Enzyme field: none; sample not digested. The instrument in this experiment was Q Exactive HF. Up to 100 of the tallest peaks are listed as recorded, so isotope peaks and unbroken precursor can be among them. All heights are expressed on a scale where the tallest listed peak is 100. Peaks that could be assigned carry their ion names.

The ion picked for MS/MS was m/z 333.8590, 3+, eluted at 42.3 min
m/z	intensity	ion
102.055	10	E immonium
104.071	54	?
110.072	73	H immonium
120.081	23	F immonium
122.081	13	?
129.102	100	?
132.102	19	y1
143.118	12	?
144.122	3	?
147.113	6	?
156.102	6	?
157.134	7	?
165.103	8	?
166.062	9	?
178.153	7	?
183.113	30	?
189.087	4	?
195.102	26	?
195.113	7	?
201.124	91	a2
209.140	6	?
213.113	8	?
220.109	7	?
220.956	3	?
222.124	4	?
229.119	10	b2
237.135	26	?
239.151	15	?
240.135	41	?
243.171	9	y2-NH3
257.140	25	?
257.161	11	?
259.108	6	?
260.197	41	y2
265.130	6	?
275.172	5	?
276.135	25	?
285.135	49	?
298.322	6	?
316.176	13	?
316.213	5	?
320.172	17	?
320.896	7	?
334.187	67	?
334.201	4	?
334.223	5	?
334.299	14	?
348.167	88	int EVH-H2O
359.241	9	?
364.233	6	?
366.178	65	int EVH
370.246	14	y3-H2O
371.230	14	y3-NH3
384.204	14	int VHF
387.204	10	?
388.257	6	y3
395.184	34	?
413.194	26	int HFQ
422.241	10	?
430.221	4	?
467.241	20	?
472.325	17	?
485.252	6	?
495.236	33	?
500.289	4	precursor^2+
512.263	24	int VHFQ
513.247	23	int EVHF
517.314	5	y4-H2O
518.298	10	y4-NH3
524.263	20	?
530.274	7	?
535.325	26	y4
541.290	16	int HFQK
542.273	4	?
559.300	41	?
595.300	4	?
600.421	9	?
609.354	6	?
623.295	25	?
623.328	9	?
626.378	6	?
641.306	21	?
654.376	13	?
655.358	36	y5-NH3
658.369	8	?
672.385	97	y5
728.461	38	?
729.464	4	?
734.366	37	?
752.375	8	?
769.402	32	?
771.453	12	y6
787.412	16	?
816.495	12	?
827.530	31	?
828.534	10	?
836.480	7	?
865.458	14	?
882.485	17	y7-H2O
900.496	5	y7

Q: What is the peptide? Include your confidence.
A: VEVHFQKI (99%)

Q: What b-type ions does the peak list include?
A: b2.

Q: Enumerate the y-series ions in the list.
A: y1, y2, y3, y4, y5, y6 and y7.

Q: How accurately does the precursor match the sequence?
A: Error +0.3 ppm vs. calculated m/z 333.8589.